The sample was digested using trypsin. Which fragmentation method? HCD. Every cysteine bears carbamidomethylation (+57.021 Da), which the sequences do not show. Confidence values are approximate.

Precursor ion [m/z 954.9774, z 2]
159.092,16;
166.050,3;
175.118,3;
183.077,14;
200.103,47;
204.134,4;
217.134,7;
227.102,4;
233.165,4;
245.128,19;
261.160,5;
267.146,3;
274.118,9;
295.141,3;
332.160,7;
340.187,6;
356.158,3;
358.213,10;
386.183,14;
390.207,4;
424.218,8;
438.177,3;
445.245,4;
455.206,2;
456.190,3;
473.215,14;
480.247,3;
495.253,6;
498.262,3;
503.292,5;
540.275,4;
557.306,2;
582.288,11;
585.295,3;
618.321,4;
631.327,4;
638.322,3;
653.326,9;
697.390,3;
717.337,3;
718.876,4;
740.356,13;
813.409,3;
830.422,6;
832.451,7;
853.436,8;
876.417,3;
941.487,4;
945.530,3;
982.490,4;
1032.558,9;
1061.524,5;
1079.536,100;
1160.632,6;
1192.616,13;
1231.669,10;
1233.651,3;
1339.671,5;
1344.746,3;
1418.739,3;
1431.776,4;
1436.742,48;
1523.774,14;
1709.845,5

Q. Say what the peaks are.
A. y2 +GK at 204.134 | y4 +GY at 424.218 | y5 +A at 495.253 | y6 +S at 582.288 | y7 +A at 653.326 | y8 +S at 740.356 | y9 +L at 853.436 | y10 +E at 982.490 | y11 +P at 1079.536 | y11++ at 540.275 | y12 +L at 1192.616 | y14 +PF at 1436.742 | y14++ at 718.876 | y15 +S at 1523.774 | y16 +W at 1709.845 | b2 +AQ at 200.103 | b3 +W at 386.183 | b4 +S at 473.215 | b6 +PF at 717.337 | b7 +L at 830.422 | y11-H2O at 1061.524 | y14-H2O at 1418.739 | b2-NH3 at 183.077 | b4-H2O at 455.206 | b4-NH3 at 456.190 | int. PF-CO at 217.134 | int. PE at 227.102 | int. FL-CO at 233.165 | int. PF at 245.128 | int. FL at 261.160 | int. WS at 274.118 | int. SPF at 332.160 | int. LPE at 340.187 | int. PFL at 358.213 | int. SPFL at 445.245 | int. PFLPEL at 697.390 | W immonium at 159.092

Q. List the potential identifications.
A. {"AQWSPFLPELSASAGYGK": "secure"}

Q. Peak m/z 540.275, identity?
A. m/z 540.275 is due to y11++, that is, the last 11 residues (PELSASAGYGK), charge 2+.

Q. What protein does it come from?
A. HAS ABC exporter outer membrane component (has, Q6MKZ8, Bdellovibrio bacteriovorus), residues 51 to 68.

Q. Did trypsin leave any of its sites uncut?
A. Count: 0.

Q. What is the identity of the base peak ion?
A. m/z 1079.536 is labelled y11, which refers to the last 11 residues (PELSASAGYGK), charge 1+.